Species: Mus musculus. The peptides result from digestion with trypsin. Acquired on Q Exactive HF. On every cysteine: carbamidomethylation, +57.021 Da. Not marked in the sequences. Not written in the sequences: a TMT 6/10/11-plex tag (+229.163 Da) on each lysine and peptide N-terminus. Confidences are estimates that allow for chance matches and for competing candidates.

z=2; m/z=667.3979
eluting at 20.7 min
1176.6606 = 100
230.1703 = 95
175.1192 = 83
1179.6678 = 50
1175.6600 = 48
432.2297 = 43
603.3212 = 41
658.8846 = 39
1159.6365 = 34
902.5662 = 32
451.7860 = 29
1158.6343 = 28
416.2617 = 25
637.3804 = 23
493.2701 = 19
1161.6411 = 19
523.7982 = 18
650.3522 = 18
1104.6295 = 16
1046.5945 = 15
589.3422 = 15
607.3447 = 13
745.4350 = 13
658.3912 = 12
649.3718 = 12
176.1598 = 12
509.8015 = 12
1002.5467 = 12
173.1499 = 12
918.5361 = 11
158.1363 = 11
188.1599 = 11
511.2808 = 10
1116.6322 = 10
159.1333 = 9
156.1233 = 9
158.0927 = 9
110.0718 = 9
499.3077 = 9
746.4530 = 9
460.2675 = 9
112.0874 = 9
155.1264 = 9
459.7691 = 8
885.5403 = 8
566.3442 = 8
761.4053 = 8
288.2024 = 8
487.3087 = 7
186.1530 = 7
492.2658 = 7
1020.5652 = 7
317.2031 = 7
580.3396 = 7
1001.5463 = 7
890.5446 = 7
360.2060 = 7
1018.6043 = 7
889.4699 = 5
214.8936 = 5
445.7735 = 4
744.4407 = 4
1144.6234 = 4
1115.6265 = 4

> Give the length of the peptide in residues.
Peptide length = 7 residues.

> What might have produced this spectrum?
SDKEQLR [confident, 98%]

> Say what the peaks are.
175.1192 -> y1, 288.2024 -> y2, 416.2617 -> y3, 902.5662 -> y5, 451.7860 -> y5(2+), 317.2031 -> b1, 432.2297 -> b2, 918.5361 -> b4, 459.7691 -> b4(2+), 1046.5945 -> b5, 523.7982 -> b5(2+), 580.3396 -> b6(2+), 158.0927 -> y1-NH3, 885.5403 -> y5-NH3, 658.3912 -> p-H2O(2+), 658.8846 -> p-NH3(2+), 112.0874 -> imm(R-NH3), 230.1703 -> intact tag, 460.2675 -> b4(2+)+i